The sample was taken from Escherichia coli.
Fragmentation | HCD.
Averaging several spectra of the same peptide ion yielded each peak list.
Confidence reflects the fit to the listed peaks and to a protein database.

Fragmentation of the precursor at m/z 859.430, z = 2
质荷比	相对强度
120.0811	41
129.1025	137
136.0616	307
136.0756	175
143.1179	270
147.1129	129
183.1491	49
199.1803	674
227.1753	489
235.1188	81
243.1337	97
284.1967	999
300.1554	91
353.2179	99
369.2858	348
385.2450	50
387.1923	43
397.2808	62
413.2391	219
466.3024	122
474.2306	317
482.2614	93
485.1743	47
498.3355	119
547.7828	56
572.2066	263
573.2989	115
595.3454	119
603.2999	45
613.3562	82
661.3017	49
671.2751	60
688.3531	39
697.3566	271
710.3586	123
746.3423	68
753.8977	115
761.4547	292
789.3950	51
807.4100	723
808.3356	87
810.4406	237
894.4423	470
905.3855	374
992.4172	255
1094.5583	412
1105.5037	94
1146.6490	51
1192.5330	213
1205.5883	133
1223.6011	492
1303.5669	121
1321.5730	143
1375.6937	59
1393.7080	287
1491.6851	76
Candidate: ILGIESLSPHVSGNS(ph)K
Probability correct: 95%
Mods: phosphorylation on S15
Theoretical neutral mass: 1716.8448 Da
Protein: Relaxosome protein TraM (traM, P10026)
Taxon: Escherichia coli
What each peak is: 129.1025 y(1)-H2O | 147.1129 y(1) | 199.1803 a(2) | 227.1753 b(2) | 235.1188 internal-PH | 243.1337 internal-IE | 284.1967 b(3) | 300.1554 internal-GIE | 369.2858 a(4) | 387.1923 internal-GIES | 397.2808 b(4) | 413.2391 internal-LGIE | 474.2306 y(5)-H3PO4 | 485.1743 y(4) | 547.7828 y(11)-H3PO4^2 | 572.2066 y(5) | 573.2989 y(6)-H3PO4 | 595.3454 b(6)-H2O | 613.3562 b(6) | 671.2751 y(6) | 697.3566 y(14)-H3PO4^2 | 710.3586 y(7)-H3PO4 | 746.3423 y(14)^2 | 753.8977 y(15)-H3PO4^2 | 807.4100 y(8)-H3PO4 | 808.3356 y(7) | 810.4406 p-H3PO4^2 | 894.4423 y(9)-H3PO4 | 905.3855 y(8) | 992.4172 y(9) | 1094.5583 y(11)-H3PO4 | 1105.5037 y(10) | 1146.6490 b(11) | 1192.5330 y(11) | 1223.6011 y(12)-H3PO4 | 1303.5669 y(12)-H2O | 1321.5730 y(12) | 1393.7080 y(14)-H3PO4 | 1491.6851 y(14)